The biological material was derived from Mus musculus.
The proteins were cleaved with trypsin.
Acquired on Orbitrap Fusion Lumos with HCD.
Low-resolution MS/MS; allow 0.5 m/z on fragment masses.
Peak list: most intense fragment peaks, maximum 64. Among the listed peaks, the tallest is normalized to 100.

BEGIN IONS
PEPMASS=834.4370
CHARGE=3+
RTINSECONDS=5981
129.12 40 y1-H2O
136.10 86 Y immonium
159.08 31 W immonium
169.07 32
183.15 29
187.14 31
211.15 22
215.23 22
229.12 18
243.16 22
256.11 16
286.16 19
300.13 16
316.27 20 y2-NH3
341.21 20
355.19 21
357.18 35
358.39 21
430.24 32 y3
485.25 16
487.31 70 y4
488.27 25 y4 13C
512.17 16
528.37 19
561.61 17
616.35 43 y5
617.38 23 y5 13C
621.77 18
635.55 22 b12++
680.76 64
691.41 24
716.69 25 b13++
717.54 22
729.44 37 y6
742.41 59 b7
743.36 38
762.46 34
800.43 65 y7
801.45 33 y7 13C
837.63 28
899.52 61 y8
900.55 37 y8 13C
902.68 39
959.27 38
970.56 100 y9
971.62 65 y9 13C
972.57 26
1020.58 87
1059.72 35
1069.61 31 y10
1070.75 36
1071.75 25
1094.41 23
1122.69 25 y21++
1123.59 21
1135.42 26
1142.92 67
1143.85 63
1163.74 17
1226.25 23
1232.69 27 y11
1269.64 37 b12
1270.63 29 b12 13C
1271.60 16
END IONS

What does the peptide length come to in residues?
23 residues in total.

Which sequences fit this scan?
KEEGQGLPSTLEYVAVALEGPWK
Confidence: 99%

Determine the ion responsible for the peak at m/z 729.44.
The ion y6 gives the peak at m/z 729.44; it corresponds to the last 6 residues (LEGPWK), charge 1+.